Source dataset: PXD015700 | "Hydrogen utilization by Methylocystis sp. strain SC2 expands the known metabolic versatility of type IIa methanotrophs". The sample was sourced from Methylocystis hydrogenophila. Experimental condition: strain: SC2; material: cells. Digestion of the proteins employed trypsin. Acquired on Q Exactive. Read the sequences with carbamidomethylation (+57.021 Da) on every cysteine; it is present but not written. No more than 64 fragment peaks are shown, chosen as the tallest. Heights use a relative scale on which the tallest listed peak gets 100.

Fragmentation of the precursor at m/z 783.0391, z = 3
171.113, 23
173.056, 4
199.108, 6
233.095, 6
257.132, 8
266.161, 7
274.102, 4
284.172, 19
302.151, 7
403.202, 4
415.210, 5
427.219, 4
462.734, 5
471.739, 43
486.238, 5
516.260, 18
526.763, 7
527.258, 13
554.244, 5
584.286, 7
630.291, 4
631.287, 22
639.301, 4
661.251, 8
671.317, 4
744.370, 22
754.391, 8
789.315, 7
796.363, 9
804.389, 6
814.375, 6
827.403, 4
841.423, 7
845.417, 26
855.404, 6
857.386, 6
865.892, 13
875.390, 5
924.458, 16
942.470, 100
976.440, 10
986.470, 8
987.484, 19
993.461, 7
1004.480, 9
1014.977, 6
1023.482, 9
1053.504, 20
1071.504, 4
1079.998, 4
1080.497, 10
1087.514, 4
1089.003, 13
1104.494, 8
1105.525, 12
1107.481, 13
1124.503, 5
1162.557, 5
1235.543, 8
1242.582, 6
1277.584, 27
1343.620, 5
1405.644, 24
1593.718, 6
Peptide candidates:
#1 GIMTTIHSYTGDQPTLDTMHK	99%
Mods: none | Molecular formula: C100H159N27O34S2 | Precursor error: -1.3 ppm | Share of listed intensity explained: 80% | Measured neutral mass: 2346.095 Da
Assignments:
171.113  b(2)
173.056  int GD
199.108  int PT
233.095  int MT
266.161  y(2)-H2O
274.102  int TGD
284.172  y(2)
302.151  b(3)
403.202  b(4)
415.210  y(3)
427.219  int PTLD
462.734  y(8)-H2O^2+
471.739  y(8)^2+
486.238  b(5)-H2O
516.260  y(4)
526.763  y(9)-H2O^2+
527.258  y(9)-NH3^2+
630.291  b(12)-H2O^2+
631.287  y(5)
639.301  b(12)^2+
744.370  y(6)
754.391  b(7)
827.403  y(7)-H2O
841.423  b(8)
845.417  y(7)
857.386  y(15)-NH3^2+
865.892  y(15)^2+
924.458  y(8)-H2O
942.470  y(8)
986.470  b(9)-H2O
1004.480  b(9)
1014.977  y(18)-NH3^2+
1023.482  y(18)^2+
1053.504  y(9)-NH3
1079.998  y(19)-H2O^2+
1080.497  y(19)-NH3^2+
1087.514  b(10)-H2O
1089.003  y(19)^2+
1105.525  b(10)
1162.557  b(11)
1242.582  y(11)
1277.584  b(12)
1343.620  y(12)
1405.644  b(13)
1593.718  y(14)